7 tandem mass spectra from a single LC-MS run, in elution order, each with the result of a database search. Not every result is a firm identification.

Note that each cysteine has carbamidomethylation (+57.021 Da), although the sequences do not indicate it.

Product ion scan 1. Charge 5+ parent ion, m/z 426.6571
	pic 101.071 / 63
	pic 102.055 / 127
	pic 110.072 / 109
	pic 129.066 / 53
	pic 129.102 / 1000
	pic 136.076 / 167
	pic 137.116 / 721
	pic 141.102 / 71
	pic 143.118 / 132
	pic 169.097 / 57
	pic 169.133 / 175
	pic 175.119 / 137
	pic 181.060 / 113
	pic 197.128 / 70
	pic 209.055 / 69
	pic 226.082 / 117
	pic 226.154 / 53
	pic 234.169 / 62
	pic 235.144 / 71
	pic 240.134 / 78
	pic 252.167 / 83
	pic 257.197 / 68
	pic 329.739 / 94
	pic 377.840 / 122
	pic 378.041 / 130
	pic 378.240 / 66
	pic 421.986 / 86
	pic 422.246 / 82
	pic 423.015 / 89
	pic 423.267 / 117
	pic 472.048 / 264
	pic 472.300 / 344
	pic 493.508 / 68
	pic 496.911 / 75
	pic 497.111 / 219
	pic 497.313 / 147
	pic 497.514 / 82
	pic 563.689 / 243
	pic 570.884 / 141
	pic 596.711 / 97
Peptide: ENPVYEKKPKKEVKKKR with an M+1 precursor
Confidence in the match: fairly confident
Assignments: [(175.119, "y(1)"), (329.739, "y(5)++"), (570.884, "y(9)++"), (563.689, "y(13)+++"), (596.711, "y(14)+++"), (377.840, "y(15)^5"), (226.082, "b(2)-H2O"), (102.055, "a(1)"), (136.076, "immonium Y"), (378.041, "y(15)^5 isotope"), (378.240, "y(15)^5 2nd isotope")]

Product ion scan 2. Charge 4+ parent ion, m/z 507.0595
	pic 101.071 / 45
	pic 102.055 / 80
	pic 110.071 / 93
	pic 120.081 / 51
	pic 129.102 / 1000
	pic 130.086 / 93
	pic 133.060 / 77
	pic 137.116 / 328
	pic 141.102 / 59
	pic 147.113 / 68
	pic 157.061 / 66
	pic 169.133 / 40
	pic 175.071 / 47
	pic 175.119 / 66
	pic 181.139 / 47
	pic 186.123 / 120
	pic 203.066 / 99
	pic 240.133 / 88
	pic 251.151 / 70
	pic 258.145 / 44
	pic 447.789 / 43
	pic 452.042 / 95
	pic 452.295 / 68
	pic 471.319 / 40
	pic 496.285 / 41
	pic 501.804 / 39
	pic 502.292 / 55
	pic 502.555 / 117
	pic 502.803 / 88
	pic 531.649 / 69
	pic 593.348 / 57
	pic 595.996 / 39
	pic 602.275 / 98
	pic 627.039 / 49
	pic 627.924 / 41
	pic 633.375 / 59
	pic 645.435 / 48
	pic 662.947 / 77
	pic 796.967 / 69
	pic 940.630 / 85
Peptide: SDEKAAVAGKKPVVGKKGKK
Confidence in the match: fairly confident
Assignments: [(147.113, "y(1)"), (645.435, "y(6)"), (940.630, "y(9)"), (662.947, "y(13)++"), (203.066, "b(2)"), (602.275, "b(6)"), (627.039, "b(19)+++"), (129.102, "y(1)-H2O"), (130.086, "y(1)-NH3"), (175.071, "a(2)"), (502.555, "precursor-H2O++++"), (502.803, "precursor-NH3++++"), (102.055, "immonium E")]

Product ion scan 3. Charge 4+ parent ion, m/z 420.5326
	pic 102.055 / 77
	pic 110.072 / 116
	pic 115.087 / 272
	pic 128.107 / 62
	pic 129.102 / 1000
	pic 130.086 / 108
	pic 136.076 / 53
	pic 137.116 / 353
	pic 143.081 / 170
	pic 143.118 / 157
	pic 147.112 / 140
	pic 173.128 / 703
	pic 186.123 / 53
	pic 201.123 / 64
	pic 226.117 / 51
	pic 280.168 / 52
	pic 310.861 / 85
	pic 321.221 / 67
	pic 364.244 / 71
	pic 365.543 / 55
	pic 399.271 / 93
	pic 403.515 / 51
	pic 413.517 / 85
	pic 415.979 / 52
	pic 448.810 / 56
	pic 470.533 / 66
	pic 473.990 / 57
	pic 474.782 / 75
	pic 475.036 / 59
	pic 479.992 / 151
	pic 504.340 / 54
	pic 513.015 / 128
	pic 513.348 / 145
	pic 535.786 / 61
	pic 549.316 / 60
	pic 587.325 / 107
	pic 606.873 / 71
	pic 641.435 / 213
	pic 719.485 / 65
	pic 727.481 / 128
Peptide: AAVGVKKQKKPLVGKK
Confidence in the match: fairly confident
Assignments: [(147.112, "y(1)"), (641.435, "y(6)"), (321.221, "y(6)++"), (513.348, "y(9)++"), (719.485, "y(13)++"), (479.992, "y(13)+++"), (513.015, "y(14)+++"), (143.081, "b(2)"), (129.102, "y(1)-H2O"), (130.086, "y(1)-NH3"), (115.087, "a(2)")]

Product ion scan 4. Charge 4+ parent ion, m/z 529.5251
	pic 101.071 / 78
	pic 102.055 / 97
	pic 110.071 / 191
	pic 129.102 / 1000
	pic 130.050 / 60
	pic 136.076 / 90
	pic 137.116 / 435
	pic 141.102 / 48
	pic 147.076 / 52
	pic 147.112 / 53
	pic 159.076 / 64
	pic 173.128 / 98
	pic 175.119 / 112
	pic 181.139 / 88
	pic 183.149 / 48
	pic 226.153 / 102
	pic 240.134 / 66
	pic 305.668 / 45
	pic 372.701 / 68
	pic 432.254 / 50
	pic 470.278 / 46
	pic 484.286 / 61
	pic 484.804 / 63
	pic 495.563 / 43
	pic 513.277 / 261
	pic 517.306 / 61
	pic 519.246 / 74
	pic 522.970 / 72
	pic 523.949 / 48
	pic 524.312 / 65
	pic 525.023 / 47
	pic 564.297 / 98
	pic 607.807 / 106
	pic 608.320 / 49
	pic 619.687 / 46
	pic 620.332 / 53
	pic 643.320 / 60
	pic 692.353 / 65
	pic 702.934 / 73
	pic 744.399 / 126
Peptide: KVSKQEEASGGPTAPKAESGR with an M+1 precursor
Confidence in the match: fairly confident
Assignments: [(175.119, "y(1)"), (519.246, "y(5)"), (744.399, "y(7)"), (372.701, "y(7)++"), (564.297, "y(12)++"), (607.807, "y(13)++"), (643.320, "y(14)++"), (525.023, "precursor-NH3++++"), (101.071, "immonium Q"), (102.055, "immonium E")]

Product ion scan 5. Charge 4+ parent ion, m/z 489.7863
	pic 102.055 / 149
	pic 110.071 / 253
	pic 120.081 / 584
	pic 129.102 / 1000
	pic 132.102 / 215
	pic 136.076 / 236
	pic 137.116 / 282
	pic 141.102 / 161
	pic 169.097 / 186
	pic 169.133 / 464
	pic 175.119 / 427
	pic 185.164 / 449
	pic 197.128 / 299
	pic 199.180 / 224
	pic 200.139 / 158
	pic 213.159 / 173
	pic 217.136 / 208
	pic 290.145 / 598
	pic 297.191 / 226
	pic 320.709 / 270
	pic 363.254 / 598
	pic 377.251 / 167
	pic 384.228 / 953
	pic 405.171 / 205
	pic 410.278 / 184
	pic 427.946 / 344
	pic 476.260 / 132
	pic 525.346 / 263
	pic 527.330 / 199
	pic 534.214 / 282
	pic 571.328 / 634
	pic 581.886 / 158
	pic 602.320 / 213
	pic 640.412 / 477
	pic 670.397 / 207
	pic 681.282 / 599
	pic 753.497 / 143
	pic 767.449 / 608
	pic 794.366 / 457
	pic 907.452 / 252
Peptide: IIRKEIPAKIIFEDDR
Confidence in the match: confident
Assignments: [(175.119, "y(1)"), (290.145, "y(2)"), (405.171, "y(3)"), (534.214, "y(4)"), (681.282, "y(5)"), (794.366, "y(6)"), (907.452, "y(7)"), (602.320, "y(10)++"), (640.412, "b(5)"), (320.709, "b(5)++"), (753.497, "b(6)"), (377.251, "b(6)++"), (525.346, "b(9)++"), (581.886, "b(10)++"), (199.180, "a(2)"), (297.191, "internal PAK"), (410.278, "internal IPAK"), (527.330, "internal IRKE"), (102.055, "immonium E"), (120.081, "immonium F")]

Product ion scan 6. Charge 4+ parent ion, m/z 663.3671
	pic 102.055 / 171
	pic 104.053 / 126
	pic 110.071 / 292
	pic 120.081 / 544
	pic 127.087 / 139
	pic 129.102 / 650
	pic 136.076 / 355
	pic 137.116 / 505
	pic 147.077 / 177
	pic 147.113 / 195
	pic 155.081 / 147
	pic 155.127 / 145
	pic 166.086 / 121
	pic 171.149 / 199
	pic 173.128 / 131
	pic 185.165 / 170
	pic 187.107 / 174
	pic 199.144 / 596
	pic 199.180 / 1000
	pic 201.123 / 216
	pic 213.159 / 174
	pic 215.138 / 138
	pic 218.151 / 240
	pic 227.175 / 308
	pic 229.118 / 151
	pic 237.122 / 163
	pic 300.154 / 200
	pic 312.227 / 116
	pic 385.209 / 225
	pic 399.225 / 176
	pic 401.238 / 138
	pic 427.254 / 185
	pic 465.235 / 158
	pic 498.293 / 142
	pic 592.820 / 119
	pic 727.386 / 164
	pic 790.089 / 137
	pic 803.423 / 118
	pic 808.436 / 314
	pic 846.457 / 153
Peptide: ILGPGLNKAGKFPSLLTHNENMVAK with an M+1 precursor
Confidence in the match: tentative
Alternatives: ILGPGLN(deam)KAGKFPSLLTHNENMVAK, doubtful
Assignments for the leading candidate: [(147.113, "y(1)"), (218.151, "y(2)"), (727.386, "y(13)++"), (808.436, "y(23)+++"), (227.175, "b(2)"), (129.102, "y(1)-H2O"), (201.123, "y(2)-NH3"), (199.180, "a(2)"), (102.055, "immonium E"), (104.053, "immonium M"), (110.071, "immonium H"), (120.081, "immonium F")]

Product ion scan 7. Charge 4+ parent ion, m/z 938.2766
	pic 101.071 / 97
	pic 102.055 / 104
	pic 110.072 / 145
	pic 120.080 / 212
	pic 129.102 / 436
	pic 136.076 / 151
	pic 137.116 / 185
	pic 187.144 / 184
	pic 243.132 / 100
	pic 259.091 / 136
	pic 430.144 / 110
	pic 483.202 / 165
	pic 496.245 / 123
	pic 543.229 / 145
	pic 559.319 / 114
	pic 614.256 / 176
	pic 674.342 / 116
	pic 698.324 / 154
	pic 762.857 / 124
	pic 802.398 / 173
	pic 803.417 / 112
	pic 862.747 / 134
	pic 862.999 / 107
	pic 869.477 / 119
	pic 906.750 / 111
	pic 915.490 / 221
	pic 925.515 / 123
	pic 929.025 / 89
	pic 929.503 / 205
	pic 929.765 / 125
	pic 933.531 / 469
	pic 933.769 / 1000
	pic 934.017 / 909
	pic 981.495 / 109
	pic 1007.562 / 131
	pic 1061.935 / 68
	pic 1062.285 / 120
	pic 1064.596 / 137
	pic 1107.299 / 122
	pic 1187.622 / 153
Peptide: EGDKHTLSKKELKELIQKELTIGSKLQDAEIAR with an M+1 precursor
Confidence in the match: tentative
Assignments: [(559.319, "y(5)"), (674.342, "y(6)"), (802.398, "y(7)"), (915.490, "y(8)"), (1187.622, "y(11)"), (1107.299, "y(29)+++"), (862.747, "y(30)++++"), (925.515, "b(16)++"), (803.417, "b(14)-H2O++"), (102.055, "a(1)"), (933.531, "precursor-H2O++++"), (933.769, "precursor-NH3++++"), (101.071, "immonium Q"), (110.072, "immonium H"), (862.999, "y(30)++++ isotope"), (934.017, "precursor-NH3++++ isotope")]

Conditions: Organism(s): Homo sapiens. SILAC-labelled cell lysates mixed, limited proteolysis with proteinase K followed by trypsin (double digestion) or trypsin only (single digestion); bottom-up LC-MS/MS on a Q Exactive, three technical injections per biological replicate. The sample: material: cell lysate; method: SILAC, Q Exactive; silac pair: MCF-10A vs MCF-7. Enzyme used for proteolysis: trypsin. Fragmentation mode: HCD.